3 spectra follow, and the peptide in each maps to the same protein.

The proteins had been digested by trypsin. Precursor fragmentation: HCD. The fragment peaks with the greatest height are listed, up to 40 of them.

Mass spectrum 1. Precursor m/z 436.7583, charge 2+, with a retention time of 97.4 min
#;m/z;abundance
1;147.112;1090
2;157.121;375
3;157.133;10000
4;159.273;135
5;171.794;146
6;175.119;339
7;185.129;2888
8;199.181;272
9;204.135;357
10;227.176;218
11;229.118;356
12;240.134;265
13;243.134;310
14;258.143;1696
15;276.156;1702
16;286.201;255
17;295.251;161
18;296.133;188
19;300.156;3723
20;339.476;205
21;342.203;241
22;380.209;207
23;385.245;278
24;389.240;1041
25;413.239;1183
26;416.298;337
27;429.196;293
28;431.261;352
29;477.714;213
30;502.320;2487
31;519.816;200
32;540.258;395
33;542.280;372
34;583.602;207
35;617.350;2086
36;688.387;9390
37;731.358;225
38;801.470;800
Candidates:
#1 ALADLLEK, 0.99
Marked peaks: 147.112 y1 | 157.133 a2 | 185.129 b2 | 199.181 int. LL-28 | 227.176 int. LL | 229.118 int. DL | 243.134 int. LE | 258.143 y2-18 | 276.156 y2 | 300.156 int. LAD | 342.203 int. DLL | 389.240 y3 | 413.239 int. LADL | 502.320 y4 | 617.350 y5 | 688.387 y6 | 801.470 y7

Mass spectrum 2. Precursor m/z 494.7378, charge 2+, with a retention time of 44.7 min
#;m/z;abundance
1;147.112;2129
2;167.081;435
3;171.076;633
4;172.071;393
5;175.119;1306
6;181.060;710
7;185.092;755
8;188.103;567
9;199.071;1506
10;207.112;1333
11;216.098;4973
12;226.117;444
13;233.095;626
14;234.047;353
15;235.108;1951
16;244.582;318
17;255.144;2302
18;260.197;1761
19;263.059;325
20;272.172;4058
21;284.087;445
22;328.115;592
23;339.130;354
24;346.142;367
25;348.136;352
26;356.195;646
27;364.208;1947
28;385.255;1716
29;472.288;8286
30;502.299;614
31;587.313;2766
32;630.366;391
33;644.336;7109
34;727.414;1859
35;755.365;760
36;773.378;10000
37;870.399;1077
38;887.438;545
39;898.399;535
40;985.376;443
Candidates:
#1 TNEGDSLPR, 0.99
Marked peaks: 175.119 y1 | 188.103 a2 | 199.071 b2-17 | 216.098 b2 | 255.144 y2-17 | 272.172 y2 | 328.115 b3-17 | 385.255 y3 | 472.288 y4 | 587.313 y5 | 644.336 y6 | 755.365 y7-18 | 773.378 y7 | 870.399 y8-17

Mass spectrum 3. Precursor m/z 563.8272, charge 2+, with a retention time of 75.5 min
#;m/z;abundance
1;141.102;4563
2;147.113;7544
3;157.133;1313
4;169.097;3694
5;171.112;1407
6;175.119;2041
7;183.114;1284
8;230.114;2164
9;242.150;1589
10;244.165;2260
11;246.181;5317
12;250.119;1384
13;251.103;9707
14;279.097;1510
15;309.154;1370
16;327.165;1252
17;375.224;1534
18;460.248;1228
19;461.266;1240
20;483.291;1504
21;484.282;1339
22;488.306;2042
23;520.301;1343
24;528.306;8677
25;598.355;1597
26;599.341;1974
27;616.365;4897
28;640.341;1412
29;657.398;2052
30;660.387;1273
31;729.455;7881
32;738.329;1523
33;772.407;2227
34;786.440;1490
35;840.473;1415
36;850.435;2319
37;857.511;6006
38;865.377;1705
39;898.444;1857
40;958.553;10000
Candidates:
#1 APTQLQIEVK, 0.99
Marked peaks: 141.102 a2 | 147.113 y1 | 169.097 b2 | 230.114 int. TQ | 242.150 a3 | 246.181 y2 | 309.154 int. PTQ-18 | 327.165 int. PTQ | 375.224 y3 | 483.291 int. QLQI | 488.306 y4 | 528.306 y9^2+ | 598.355 y5-18 | 599.341 y5-17 | 616.365 y5 | 729.455 y6 | 840.473 y7-17 | 857.511 y7 | 958.553 y8

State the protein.
Putative phosphodiesterase (glpQ, Q6MN75, Bdellovibrio bacteriovorus).

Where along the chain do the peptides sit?
TNEGDSLPR (73-81), APTQLQIEVK (92-101), ALADLLEK (108-115).

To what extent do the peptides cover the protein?
27 of 222 residues covered (12%).